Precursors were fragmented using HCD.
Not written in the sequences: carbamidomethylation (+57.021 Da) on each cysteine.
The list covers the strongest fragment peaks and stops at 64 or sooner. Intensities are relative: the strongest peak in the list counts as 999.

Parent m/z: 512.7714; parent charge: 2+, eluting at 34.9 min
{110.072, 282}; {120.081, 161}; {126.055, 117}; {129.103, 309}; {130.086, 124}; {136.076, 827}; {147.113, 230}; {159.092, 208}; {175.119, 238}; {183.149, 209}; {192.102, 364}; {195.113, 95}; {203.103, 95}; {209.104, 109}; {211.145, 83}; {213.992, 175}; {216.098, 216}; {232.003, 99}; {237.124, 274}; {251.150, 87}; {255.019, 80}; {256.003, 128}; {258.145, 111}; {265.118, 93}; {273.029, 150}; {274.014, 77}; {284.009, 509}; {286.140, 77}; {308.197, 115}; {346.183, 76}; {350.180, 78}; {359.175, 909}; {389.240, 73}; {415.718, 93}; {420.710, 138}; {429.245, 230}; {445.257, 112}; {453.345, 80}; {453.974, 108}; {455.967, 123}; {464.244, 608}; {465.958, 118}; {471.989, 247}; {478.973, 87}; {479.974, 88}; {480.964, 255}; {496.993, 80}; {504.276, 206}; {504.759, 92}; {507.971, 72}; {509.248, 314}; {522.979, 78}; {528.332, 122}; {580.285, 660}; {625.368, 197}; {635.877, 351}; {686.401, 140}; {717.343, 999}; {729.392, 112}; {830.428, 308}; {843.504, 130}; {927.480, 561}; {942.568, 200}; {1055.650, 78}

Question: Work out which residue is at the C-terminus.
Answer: Residue: arginine (R).

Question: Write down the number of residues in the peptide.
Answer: It contains 9 residues.

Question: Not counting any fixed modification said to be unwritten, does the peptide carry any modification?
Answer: No, none.

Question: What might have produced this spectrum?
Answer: PPIHAYGNR (99%)

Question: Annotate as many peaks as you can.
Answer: 175.12 is y1; 346.18 is y3; 509.25 is y4; 580.29 is y5; 717.34 is y6; 359.18 is y6^2; 830.43 is y7; 415.72 is y7^2; 927.48 is y8; 464.24 is y8^2; 195.11 is b2; 308.20 is b3; 445.26 is b4; 183.15 is internal-PI-28; 209.10 is internal-HA; 211.15 is internal-PI; 251.15 is internal-IH; 110.07 is immonium H; 136.08 is immonium Y

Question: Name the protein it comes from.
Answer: Protein fem-1 homolog B (FEM1B, Q9UK73), residues 297 to 305.